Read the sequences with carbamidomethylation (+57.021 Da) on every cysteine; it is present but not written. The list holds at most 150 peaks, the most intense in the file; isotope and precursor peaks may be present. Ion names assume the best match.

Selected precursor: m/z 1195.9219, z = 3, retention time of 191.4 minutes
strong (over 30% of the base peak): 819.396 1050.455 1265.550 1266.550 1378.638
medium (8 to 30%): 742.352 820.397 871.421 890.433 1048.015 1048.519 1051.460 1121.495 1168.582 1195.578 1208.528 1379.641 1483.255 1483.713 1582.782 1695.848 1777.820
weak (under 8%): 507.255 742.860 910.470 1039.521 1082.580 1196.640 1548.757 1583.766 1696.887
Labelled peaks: 507.255 -> y(5), 742.352 -> b(14)++, 742.860 -> b(14)++ isotope, 819.396 -> y(9), 820.397 -> y(9) isotope, 871.421 -> b(8), 890.433 -> y(10), 1039.521 -> b(20)-NH3++, 1048.015 -> b(20)++, 1048.519 -> b(20)++ isotope, 1050.455 -> y(11), 1051.460 -> y(11) isotope, 1121.495 -> y(12), 1168.582 -> b(11), 1208.528 -> y(13), 1265.550 -> y(14), 1266.550 -> y(14) isotope, 1378.638 -> y(15), 1379.641 -> y(15) isotope, 1483.713 -> b(14), 1548.757 -> y(17), 1582.782 -> b(15), 1695.848 -> b(16), 1777.820 -> y(19)
Possible identities: {"EVLDSRGNPTVEADVLLDNGIIGSACAPSGASTGSR": "90%"}
Modifications: only the fixed ones
Backbone bonds with an ion: 16 of 35
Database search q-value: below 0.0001
Protein: Enolase (eno, Q88MF9)
Protein positions: 11-46
Species: Pseudomonas putida
Observed mass: 3584.744 Da

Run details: Biological source: Pseudomonas putida KT2440. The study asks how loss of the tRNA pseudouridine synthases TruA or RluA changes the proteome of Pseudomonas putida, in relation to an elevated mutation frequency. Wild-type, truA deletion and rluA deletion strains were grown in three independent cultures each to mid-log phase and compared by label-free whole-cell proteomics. The sample: strain: PaW85 (KT2440 isogenic); material: whole cells; genotype: truA deletion; medium: M9 glucose + casamino acids; time: mid-log phase. Protein cleavage by trypsin. These spectra were measured on LTQ Orbitrap XL.